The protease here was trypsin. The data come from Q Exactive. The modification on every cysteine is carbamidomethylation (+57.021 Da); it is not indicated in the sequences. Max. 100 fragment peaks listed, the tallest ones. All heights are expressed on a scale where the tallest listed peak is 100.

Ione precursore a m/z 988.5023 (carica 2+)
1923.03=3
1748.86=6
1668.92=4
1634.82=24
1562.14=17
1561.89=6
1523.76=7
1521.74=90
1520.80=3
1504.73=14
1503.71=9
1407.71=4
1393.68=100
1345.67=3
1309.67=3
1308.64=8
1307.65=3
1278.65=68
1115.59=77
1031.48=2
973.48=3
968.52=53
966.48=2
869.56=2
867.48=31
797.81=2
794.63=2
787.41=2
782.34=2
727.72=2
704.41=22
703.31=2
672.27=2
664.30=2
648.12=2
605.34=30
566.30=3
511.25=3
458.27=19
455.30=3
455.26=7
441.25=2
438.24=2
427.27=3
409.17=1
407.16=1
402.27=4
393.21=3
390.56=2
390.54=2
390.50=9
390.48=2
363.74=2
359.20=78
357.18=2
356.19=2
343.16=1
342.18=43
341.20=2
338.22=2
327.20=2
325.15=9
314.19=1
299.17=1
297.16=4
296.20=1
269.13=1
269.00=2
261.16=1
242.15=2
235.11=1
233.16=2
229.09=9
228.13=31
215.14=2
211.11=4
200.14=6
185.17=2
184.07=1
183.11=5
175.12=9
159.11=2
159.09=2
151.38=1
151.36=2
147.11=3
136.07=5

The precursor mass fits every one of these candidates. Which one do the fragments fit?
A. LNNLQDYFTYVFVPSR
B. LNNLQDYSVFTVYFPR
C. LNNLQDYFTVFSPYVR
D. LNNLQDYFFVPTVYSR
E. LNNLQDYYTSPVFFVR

Option: A; peptide: LNNLQDYFTYVFVPSR.

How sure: 0.99
Annotation: [(136.07, "Imm-Y"), (175.12, "y1+"), (200.14, "a2+"), (211.11, "b2-NH3+"), (228.13, "b2+"), (229.09, "internal NN"), (242.15, "internal LQ"), (314.19, "a3+"), (325.15, "b3-NH3+"), (341.20, "y3-H2O+"), (342.18, "b3+"), (356.19, "internal NLQ"), (357.18, "internal LQD"), (359.20, "y3+"), (407.16, "internal QDY"), (427.27, "a4+"), (438.24, "b4-NH3+"), (441.25, "y4-NH3+"), (455.26, "b4+"), (458.27, "y4+"), (511.25, "internal FTYV"), (566.30, "b5-NH3+"), (605.34, "y5+"), (704.41, "y6+"), (867.48, "y7+"), (968.52, "y8+"), (1115.59, "y9+"), (1278.65, "y10+"), (1393.68, "y11+"), (1521.74, "y12+"), (1634.82, "y13+"), (1748.86, "y14+")]